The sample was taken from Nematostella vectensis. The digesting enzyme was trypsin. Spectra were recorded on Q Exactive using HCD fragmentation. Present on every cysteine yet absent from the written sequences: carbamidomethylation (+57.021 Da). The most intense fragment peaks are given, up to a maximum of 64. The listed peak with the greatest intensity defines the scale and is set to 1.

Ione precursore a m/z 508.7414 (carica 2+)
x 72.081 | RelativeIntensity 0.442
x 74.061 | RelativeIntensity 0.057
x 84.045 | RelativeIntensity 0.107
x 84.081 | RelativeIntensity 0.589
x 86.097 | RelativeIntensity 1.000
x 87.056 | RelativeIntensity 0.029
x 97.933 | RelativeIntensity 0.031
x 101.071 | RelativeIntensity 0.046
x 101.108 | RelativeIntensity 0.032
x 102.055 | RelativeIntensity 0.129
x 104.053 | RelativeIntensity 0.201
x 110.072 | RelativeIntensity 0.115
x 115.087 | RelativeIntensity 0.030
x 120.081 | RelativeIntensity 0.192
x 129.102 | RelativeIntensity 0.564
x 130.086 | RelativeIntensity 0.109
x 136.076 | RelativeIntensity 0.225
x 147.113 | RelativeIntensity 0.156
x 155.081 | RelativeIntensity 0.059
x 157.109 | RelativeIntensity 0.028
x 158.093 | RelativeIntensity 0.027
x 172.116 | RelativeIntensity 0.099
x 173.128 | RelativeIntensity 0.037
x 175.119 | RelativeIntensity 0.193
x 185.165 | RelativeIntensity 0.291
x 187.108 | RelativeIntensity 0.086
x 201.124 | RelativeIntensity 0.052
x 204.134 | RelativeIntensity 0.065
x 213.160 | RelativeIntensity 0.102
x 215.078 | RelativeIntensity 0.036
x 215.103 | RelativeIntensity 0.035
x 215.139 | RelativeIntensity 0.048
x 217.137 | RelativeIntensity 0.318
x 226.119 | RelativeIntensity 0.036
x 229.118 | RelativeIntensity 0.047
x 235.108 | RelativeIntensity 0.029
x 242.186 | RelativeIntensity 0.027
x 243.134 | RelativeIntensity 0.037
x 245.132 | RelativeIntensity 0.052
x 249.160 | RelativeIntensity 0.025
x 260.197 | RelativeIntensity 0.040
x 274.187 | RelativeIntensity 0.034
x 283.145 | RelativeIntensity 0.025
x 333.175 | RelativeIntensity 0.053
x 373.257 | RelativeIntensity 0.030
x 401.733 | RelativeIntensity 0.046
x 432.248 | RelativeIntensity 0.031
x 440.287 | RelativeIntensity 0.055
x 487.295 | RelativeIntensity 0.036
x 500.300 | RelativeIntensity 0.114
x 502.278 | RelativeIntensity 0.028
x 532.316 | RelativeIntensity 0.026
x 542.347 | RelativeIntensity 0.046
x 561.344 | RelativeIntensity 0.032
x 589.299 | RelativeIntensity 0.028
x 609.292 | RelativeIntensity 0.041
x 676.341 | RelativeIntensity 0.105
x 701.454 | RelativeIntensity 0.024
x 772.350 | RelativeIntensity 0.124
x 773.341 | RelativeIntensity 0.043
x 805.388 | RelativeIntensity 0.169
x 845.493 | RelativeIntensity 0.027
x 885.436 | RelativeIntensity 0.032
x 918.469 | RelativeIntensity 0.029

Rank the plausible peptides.
MLYFEGEK
Probability: 0.98

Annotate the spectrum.
mz,ion
86.097,imm(L/I)
84.081,imm(K-NH3)
129.102,y1-H2O
217.137,a2
136.076,imm(Y)
104.053,imm(M)
120.081,imm(F)
147.113,y1
102.055,imm(E)
772.350,y6
130.086,y1-NH3
84.045,imm(E-H2O)
333.175,y3
245.132,b2
609.292,y5
885.436,y7
101.108,imm(K)
Looks chimeric with: VLEGMDVVR, charge 2, m/z 509.27; its peaks: y1 175.119, b2 213.160, y2 274.187, y3 373.257, y6 676.341, y7 805.388, y8 918.469